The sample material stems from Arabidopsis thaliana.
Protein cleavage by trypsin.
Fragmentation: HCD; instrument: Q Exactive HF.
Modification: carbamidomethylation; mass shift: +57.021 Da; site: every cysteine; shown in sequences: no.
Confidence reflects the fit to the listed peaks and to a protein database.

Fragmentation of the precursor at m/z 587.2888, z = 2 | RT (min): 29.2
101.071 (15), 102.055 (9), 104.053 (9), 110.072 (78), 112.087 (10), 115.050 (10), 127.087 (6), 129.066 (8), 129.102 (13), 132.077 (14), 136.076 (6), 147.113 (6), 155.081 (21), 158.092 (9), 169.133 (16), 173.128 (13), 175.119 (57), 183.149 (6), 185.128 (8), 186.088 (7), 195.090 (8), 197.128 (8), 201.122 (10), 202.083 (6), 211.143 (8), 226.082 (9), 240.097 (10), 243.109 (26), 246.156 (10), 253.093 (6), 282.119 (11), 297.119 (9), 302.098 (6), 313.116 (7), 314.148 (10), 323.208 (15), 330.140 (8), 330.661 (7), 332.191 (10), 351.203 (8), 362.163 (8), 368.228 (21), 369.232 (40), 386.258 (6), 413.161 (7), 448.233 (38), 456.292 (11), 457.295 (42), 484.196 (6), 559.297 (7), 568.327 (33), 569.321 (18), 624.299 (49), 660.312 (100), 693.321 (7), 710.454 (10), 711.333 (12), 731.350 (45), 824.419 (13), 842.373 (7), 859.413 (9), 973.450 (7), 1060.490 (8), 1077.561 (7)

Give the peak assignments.
y1 at 175.119, y2 at 246.156, y4 at 448.233, y6 at 660.312, y6^2+ at 330.661, y7 at 731.350, y8 at 859.413, y9 at 973.450, y10 at 1060.490, b2 at 201.122, y1-NH3 at 158.092, a2 at 173.128, internal NQA at 314.148, internal SNQ at 330.140, Q immonium at 101.071, M immonium at 104.053, R-NH3 immonium at 112.087

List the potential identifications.
  LSNQAPDMAAR (0.99)